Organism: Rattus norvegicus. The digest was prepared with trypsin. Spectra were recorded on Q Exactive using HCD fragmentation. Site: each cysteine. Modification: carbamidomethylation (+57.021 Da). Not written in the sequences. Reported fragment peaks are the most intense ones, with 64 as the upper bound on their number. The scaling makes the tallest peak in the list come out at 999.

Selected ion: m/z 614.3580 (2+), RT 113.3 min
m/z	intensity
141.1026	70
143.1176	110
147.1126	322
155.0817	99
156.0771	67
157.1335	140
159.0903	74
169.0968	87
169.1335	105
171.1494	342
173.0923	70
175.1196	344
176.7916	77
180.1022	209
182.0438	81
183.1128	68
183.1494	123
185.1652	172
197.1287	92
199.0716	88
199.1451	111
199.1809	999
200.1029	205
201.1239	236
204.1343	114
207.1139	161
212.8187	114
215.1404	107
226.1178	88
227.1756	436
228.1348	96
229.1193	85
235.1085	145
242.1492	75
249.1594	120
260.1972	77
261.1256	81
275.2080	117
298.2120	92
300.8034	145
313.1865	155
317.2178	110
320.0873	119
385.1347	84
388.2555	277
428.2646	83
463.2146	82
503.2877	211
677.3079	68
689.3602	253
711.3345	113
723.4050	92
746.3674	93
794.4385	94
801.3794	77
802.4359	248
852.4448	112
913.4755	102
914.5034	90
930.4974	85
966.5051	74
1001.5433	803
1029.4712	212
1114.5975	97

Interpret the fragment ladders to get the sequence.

The precursor ion (m/z 614.3580, charge 2+) has a neutral mass of 1226.701 Da.

Take water plus a proton (19.018) as the start and read the y series from the C-terminus:
y1 147.1126: +128.0948 = K
y2 260.1972: +113.0846 = L/I
y3 317.2178: +57.0206 = G
y4 388.2555: +71.0377 = A
y5 503.2877: +115.0322 = D
y6 689.3602: +186.0725 = W
y7 802.4359: +113.0757 = L/I
y8 930.4974: +128.0615 = Q
y9 1001.5433: +71.0459 = A
Whole peptide (MH+) minus the last y ion: 226.17 = maybe L/I + L/I

The b series is read from the N-terminus and starts from a proton (1.007):
b2 227.1756: +226.1683 = maybe L/I + L/I
b3 298.2120: +71.0364 = A

These steps get as far as <gap 226.1683>AQLWDAGLK, leaving the gaps open. Read L as L or I.

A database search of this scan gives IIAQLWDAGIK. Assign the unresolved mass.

Gap 226.1683 -> II (226.168)
Whole peptide: calculated 1226.702 Da, measured 1226.701.

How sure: 99%
Fragment annotation: y1 (147.11), Imm-W (159.09), a2 (199.18), internal-AQ (200.10), b2 (227.18), internal-QL (242.15), y2 (260.20), b3 (298.21), internal-IAQ (313.19), y3 (317.22), y4 (388.26), y5 (503.29), y6 (689.36), y7 (802.44), y8-NH3 (913.48), y8 (930.50), y9 (1001.54)